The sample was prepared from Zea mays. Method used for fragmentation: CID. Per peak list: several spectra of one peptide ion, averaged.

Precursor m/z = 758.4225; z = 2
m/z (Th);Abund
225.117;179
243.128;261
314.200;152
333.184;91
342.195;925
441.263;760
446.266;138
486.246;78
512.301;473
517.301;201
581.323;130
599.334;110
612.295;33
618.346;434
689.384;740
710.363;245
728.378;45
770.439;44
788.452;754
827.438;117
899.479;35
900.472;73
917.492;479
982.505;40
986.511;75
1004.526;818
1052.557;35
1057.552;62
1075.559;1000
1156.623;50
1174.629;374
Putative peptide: [Acetyl]-SIVVASEVATALASR, near certain, 99%
Modifications: acetylation on the N-terminus
Formula: C65H114N18O23
Theoretical neutral mass: 1514.8304 Da
Share of listed intensity explained: 98%
Bonds covered: 11 of 14
Residues the ladder does not order: S1-I2, A13-R15
Matched peaks: 225.117 = b2-H2O, 243.128 = b2, 314.200 = a3, 333.184 = y3, 342.195 = b3, 441.263 = b4, 446.266 = y4, 512.301 = b5, 517.301 = y5, 581.323 = b6-H2O, 599.334 = b6, 618.346 = y6, 689.384 = y7, 710.363 = b7-H2O, 728.378 = b7, 770.439 = y8-H2O, 788.452 = y8, 827.438 = b8, 899.479 = y9-H2O, 900.472 = y9-NH3, 917.492 = y9, 986.511 = y10-H2O, 1004.526 = y10, 1052.557 = b11-H2O, 1057.552 = y11-H2O, 1075.559 = y11, 1156.623 = y12-H2O, 1174.629 = y12